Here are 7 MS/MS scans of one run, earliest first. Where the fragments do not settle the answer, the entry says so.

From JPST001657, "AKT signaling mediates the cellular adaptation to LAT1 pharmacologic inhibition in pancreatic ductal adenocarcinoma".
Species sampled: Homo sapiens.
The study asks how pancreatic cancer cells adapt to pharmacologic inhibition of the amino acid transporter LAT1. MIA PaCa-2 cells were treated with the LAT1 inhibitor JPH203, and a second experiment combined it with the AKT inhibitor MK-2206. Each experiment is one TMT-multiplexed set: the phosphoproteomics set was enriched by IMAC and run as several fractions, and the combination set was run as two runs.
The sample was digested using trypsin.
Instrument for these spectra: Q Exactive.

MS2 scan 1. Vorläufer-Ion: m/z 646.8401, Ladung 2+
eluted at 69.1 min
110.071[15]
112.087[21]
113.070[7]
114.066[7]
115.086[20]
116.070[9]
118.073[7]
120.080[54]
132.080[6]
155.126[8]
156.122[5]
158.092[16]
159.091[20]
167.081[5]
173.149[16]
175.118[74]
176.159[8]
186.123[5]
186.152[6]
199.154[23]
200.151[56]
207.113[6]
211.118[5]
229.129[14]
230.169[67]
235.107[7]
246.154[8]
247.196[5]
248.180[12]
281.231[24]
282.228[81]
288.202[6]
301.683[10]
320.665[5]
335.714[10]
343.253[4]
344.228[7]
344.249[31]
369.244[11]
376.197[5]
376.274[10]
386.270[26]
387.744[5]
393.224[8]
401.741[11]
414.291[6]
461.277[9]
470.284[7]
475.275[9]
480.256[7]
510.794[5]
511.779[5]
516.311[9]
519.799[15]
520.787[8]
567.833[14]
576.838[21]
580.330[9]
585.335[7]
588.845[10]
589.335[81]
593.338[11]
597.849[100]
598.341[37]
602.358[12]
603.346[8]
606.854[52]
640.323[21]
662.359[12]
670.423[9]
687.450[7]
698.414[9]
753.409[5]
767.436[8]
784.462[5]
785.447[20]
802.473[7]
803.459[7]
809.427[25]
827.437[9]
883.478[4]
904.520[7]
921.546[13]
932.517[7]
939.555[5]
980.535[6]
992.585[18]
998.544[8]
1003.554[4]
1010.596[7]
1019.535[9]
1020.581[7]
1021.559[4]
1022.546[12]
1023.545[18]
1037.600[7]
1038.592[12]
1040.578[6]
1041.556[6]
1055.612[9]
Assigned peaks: 112.087 is immonium R-NH3 | 120.080 is immonium F | 158.092 is y1-NH3 | 175.118 is y1 | 229.129 is y2-NH3 | 230.169 is cleaved tag | 246.154 is y2 | 376.197 is y3-NH3 | 386.270 is b1 | 393.224 is y3 | 401.741 is b5-H3PO4 2+ | 475.275 is b6-H3PO4 2+ | 480.256 is y4 | 510.794 is b7-H3PO4 2+ | 516.311 is b2-NH3 | 593.338 is y5 | 597.849 is parent-H3PO4 2+ | 602.358 is b3-H3PO4 | 662.359 is y6-H3PO4 | 802.473 is b5-H3PO4 | 809.427 is y7-H3PO4 | 1020.581 is b7-H3PO4
Best hit: [TMT6plex]-RFS[Phospho]ISFAR
Probability correct: 0.95
Modifications: a TMT 6/10/11-plex tag on the N-terminus and phosphorylation on S3
Monoisotopic mass: 1291.6641 Da
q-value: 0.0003
Precursor neutral mass: 1291.666 Da
Order not fixed by the main ion series: F2-S3

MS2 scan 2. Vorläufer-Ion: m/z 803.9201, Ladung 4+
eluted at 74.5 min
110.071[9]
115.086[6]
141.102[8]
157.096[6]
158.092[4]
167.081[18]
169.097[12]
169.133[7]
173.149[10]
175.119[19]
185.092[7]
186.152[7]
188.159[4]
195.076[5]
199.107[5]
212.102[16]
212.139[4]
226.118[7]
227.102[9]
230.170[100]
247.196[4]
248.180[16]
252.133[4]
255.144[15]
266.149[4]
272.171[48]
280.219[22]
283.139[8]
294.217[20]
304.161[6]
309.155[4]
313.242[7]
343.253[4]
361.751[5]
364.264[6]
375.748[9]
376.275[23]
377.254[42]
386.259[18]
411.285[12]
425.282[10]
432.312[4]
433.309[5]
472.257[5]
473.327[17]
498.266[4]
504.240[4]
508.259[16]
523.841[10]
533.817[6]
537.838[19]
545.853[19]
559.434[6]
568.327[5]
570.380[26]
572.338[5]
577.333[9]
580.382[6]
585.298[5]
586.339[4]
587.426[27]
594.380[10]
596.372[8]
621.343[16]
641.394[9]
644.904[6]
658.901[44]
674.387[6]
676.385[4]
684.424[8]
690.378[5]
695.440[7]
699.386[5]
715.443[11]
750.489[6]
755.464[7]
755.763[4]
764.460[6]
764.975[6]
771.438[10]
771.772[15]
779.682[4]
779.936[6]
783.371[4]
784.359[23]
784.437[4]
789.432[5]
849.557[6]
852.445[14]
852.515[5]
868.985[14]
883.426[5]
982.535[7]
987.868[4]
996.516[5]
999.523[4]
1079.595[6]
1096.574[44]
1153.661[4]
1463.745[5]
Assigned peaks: 230.170 is cleaved tag | 376.275 is y1 | 473.327 is y2 | 508.259 is b2 | 570.380 is y3 | 621.343 is b3 | 684.424 is y4 | 755.464 is y5 | 789.432 is b5 | 852.515 is y6
Best hit: [TMT6plex]-YDIPAT[Phospho]AATATSPTPNPVPSVPANPPK[TMT6plex]
Probability correct: 0.75
Competing matches: [TMT6plex]-YDIPATAATATS[Phospho]PTPNPVPSVPANPPK[TMT6plex] [0.05]; anything else [0.20]
Precursor neutral mass: 3211.651 Da

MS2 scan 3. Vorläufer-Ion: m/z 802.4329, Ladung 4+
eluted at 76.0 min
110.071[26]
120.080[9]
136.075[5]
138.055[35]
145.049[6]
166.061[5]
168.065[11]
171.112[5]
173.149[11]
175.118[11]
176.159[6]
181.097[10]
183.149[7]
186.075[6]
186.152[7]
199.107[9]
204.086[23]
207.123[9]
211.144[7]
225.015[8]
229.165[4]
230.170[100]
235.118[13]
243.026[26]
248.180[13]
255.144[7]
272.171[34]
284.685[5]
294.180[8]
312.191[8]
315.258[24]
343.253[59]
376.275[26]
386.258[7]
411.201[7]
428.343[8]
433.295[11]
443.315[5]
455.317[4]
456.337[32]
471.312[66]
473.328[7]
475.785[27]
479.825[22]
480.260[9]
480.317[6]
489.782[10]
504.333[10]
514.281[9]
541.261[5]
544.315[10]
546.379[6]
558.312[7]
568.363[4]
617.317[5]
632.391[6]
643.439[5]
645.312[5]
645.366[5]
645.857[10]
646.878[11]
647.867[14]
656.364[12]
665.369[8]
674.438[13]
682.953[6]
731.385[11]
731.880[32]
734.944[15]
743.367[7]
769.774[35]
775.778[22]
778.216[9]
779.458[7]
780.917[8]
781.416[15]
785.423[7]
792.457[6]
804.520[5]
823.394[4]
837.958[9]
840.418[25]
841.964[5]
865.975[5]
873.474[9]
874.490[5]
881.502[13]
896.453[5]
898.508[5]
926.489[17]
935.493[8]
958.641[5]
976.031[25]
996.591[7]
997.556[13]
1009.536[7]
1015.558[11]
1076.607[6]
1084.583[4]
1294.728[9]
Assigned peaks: 110.071 is immonium H | 120.080 is immonium F | 175.118 is y1 | 230.170 is cleaved tag | 255.144 is y2-NH3 | 272.171 is y2 | 294.180 is internal-PTL-H2O | 312.191 is internal-PTL | 315.258 is a1 | 343.253 is b1 | 443.315 is a2 | 471.312 is b2 | 558.312 is b8-H3PO4 2+ | 568.363 is b3 | 647.867 is y10 2+ | 665.369 is y17 3+ | 743.367 is y7 | 785.423 is y13 2+ | 823.394 is y8-NH3 | 840.418 is y8 | 841.964 is y14 2+ | 873.474 is b20 3+ | 881.502 is b6-H3PO4 | 898.508 is y15 2+ | 997.556 is y17 2+ | 1294.728 is y10
Best hit: [TMT6plex]-LQPPFS[Phospho]PHPTLLSSTPK[TMT6plex]PPGTSEPR
Probability correct: 0.99
Modifications: a TMT 6/10/11-plex tag on the N-terminus, phosphorylation on S6 and a TMT 6/10/11-plex tag on K17
Monoisotopic mass: 3205.6942 Da
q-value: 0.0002
Precursor neutral mass: 3205.702 Da
Order not fixed by the main ion series: P4-H8, P9-T10, S13-T15, P16-K17, P19-G20, T21-E23

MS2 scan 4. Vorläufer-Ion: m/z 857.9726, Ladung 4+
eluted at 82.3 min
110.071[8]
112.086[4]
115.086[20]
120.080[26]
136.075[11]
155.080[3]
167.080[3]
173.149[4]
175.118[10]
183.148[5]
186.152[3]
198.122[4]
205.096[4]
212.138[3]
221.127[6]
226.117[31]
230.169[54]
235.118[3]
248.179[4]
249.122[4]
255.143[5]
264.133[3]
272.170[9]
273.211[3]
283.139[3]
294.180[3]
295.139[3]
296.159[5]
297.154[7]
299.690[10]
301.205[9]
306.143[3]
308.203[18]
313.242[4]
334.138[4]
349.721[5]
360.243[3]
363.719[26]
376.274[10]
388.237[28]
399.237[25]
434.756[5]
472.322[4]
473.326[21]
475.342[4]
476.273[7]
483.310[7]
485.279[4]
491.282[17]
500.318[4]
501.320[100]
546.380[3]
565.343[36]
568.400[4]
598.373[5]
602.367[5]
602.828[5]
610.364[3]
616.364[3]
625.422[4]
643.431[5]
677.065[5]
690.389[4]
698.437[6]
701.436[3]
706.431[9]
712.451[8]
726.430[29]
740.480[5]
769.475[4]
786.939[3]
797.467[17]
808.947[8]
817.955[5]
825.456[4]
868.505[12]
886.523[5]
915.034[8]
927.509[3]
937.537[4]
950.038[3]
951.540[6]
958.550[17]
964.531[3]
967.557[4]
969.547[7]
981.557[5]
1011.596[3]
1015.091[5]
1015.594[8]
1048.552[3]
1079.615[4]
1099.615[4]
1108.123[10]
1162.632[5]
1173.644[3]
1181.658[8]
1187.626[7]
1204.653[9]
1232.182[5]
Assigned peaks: 112.086 is immonium R-NH3 | 120.080 is immonium F | 136.075 is immonium Y | 155.080 is internal-GP | 175.118 is y1 | 198.122 is internal-PQ-CO | 205.096 is internal-FG | 221.127 is internal-TF-CO | 226.117 is internal-PQ | 230.169 is cleaved tag | 249.122 is internal-TF | 255.143 is y2-NH3 | 272.170 is y2 | 273.211 is a1 | 294.180 is internal-PPV | 297.154 is internal-PQA | 301.205 is b1 | 306.143 is internal-TFG | 334.138 is internal-FGE | 360.243 is a2 | 388.237 is b2 | 473.326 is a3 | 483.310 is b3-H2O | 491.282 is y8 2+ | 501.320 is b3 | 565.343 is y5 | 568.400 is internal-PLK[TMT6plex] | 598.373 is b4 | 602.828 is y11-H3PO4 2+ | 625.422 is internal-GPLK[TMT6plex] | 698.437 is a5 | 726.430 is b5 | 769.475 is a6 | 797.467 is b6 | 868.505 is b7 | 886.523 is y14-H3PO4 2+ | 915.034 is y15-H3PO4 2+ | 951.540 is b8-H2O | 958.550 is y16-H3PO4 2+ | 964.531 is y8-NH3 | 969.547 is b8 | 981.557 is y8 | 1015.091 is y17-H3PO4 2+ | 1015.594 is y17-H3PO4 2+ isotope | 1079.615 is y18-H3PO4 2+ | 1108.123 is y19-H3PO4 2+ | 1173.644 is b10 | 1181.658 is y20-H3PO4 2+ | 1204.653 is y11-H3PO4 | 1232.182 is y21-H3PO4 2+
Best hit: [TMT6plex]-ASLPQAATFGELSGPLK[TMT6plex]PGS[Phospho]PYRPPVPR
Probability correct: 0.90
Modifications: a TMT 6/10/11-plex tag on the N-terminus, a TMT 6/10/11-plex tag on K17 and phosphorylation on S20
Monoisotopic mass: 3427.8423 Da
Precursor neutral mass: 3427.861 Da
Order not fixed by the main ion series: F9-G10, E11-S20, P21-R23, P24-V26

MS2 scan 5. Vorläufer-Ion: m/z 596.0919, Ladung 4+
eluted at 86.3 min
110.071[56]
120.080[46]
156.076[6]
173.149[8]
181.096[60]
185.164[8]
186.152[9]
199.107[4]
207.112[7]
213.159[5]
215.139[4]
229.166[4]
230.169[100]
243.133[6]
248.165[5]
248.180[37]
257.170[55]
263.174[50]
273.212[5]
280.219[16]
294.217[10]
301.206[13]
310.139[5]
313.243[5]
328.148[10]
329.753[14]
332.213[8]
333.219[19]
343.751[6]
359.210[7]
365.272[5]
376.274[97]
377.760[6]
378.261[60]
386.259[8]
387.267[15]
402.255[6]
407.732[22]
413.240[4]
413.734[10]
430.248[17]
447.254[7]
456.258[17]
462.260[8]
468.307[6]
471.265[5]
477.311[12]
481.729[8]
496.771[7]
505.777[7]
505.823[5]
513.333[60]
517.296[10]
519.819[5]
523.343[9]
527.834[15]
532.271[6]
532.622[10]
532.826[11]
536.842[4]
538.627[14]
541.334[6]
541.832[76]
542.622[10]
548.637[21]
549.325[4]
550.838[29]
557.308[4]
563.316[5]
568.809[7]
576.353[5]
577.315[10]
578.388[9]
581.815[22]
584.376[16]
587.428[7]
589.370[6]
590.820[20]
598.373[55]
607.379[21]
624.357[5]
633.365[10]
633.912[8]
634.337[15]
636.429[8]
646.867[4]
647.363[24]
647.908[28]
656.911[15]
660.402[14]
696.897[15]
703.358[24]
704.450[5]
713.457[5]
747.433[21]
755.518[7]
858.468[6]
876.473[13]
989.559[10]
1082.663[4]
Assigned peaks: 110.071 is immonium H | 120.080 is immonium F | 181.096 is internal-PT-H2O | 185.164 is internal-IV-CO | 199.107 is internal-PT | 213.159 is internal-IV | 215.139 is internal-EI-CO | 230.169 is cleaved tag | 243.133 is internal-EI | 257.170 is y2 2+ | 294.217 is b1 2+ | 310.139 is internal-PTE-H2O | 328.148 is internal-PTE | 343.751 is b2 2+ | 376.274 is y1 | 378.261 is b3-H3PO4 2+ | 477.311 is b5-H3PO4 2+ | 513.333 is y2 | 517.296 is b5-H2O 2+ | 541.832 is b6-H3PO4 2+ | 581.815 is b6-H2O 2+ | 587.428 is b1 | 590.820 is b6 2+ | 598.373 is b7-H3PO4 2+ | 647.363 is b7 2+ | 647.908 is b8-H3PO4 2+ | 660.402 is y3 | 696.897 is b8 2+ | 704.450 is b9-H3PO4 2+ | 747.433 is y4 | 755.518 is b3-H3PO4 | 858.468 is y5-H2O | 876.473 is y5 | 989.559 is y6 | 1082.663 is b6-H3PO4
Best hit: [TMT6plex]-K[TMT6plex]VS[Phospho]PTEIVLESFHK[TMT6plex]
Probability correct: 0.95
Competing matches: [TMT6plex]-K[TMT6plex]VSPT[Phospho]EIVLESFHK[TMT6plex] [0.05]
Modifications: a TMT 6/10/11-plex tag on the N-terminus, a TMT 6/10/11-plex tag on K1, phosphorylation on S3 and a TMT 6/10/11-plex tag on K14
Monoisotopic mass: 2380.3376 Da
Precursor neutral mass: 2380.338 Da
Order not fixed by the main ion series: S3-E6

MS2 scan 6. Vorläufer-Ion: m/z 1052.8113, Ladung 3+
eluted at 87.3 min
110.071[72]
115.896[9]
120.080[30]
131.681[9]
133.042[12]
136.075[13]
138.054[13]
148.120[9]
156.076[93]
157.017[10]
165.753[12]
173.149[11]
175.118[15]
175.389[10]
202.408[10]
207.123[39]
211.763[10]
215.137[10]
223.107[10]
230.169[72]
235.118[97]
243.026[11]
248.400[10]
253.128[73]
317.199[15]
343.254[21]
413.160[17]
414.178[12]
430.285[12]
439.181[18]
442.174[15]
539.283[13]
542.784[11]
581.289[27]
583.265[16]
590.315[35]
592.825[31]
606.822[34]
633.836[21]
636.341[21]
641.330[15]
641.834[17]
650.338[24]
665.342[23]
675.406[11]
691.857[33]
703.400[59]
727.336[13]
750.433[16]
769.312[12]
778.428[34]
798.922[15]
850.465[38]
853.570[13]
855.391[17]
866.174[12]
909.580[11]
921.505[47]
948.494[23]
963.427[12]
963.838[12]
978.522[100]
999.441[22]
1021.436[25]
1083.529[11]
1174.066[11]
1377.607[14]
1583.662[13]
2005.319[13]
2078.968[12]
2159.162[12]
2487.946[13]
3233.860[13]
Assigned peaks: 110.071 is immonium H | 120.080 is immonium F | 133.042 is immonium C(cam) | 156.076 is y1 | 215.137 is internal-LT | 230.169 is cleaved tag | 235.118 is y2-H2O | 253.128 is y2 | 343.254 is b1 | 413.160 is y3 | 430.285 is b2 | 439.181 is internal-PPED | 442.174 is internal-PPC[Carbamidomethyl]S | 583.265 is y5 | 590.315 is b3 | 606.822 is b9 2+ | 641.330 is b10-H2O 2+ | 641.834 is b10-H2O 2+ isotope | 650.338 is b10 2+ | 675.406 is a4 | 691.857 is b11-H3PO4 2+ | 703.400 is b4 | 798.922 is b13-H3PO4 2+ | 850.465 is b5 | 921.505 is b6 | 978.522 is b7 | 1021.436 is y9
Best hit: [TMT6plex]-LSC[Carbamidomethyl]LFAGPHST[Phospho]LTPPC[Carbamidomethyl]SPPEDGLC[Carbamidomethyl]PH
Probability correct: 0.45
Competing matches: [TMT6plex]-LSC[Carbamidomethyl]LFAGPHS[Phospho]TLTPPC[Carbamidomethyl]SPPEDGLC[Carbamidomethyl]PH [0.40]; [TMT6plex]-LSC[Carbamidomethyl]LFAGPHSTLT[Phospho]PPC[Carbamidomethyl]SPPEDGLC[Carbamidomethyl]PH [0.10]
Precursor neutral mass: 3155.412 Da

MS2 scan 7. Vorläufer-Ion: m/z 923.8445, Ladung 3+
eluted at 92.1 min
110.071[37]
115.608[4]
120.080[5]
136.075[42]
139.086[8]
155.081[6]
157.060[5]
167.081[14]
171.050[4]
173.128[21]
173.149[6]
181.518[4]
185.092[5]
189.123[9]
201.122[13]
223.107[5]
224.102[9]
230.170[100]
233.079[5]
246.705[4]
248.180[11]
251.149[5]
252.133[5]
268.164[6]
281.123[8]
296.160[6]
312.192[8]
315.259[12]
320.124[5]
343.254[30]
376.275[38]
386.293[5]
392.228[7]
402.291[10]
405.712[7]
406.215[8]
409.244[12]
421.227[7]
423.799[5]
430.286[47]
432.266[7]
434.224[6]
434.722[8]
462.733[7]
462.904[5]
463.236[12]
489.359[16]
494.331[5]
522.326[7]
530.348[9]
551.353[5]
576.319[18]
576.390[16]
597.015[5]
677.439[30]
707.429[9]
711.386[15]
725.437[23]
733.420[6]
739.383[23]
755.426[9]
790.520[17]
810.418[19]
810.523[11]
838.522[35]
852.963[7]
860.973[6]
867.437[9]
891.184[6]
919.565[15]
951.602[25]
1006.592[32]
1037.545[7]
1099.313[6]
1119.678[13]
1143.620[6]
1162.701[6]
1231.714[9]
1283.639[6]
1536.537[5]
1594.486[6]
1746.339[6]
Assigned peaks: 110.071 is immonium H | 167.081 is internal-SP-H2O | 173.128 is internal-LS-CO | 185.092 is internal-SP | 201.122 is internal-LS | 230.170 is cleaved tag | 251.149 is internal-HL | 296.160 is internal-PPT | 312.192 is internal-PTL | 315.259 is a1 | 343.254 is b1 | 376.275 is y1 | 402.291 is a2 | 409.244 is internal-PPTL | 430.286 is b2 | 489.359 is y2 | 522.326 is internal-PPTLL | 576.390 is y3 | 677.439 is y4 | 707.429 is b5-H2O | 725.437 is b5 | 755.426 is y12-H3PO4 2+ | 790.520 is y5 | 810.523 is a6 | 838.522 is b6 | 860.973 is y14-H3PO4 2+ | 891.184 is parent-H3PO4 3+ | 919.565 is y6 | 951.602 is b7 | 1006.592 is y7 | 1119.678 is y8 | 1162.701 is b9 | 1231.714 is b10-H3PO4
Best hit: [TMT6plex]-LSPPTLLPNS[Phospho]PSHLSELTSLK[TMT6plex]
Probability correct: 0.80
Competing matches: [TMT6plex]-LSPPTLLPNSPS[Phospho]HLSELTSLK[TMT6plex] [0.20]
Precursor neutral mass: 2768.512 Da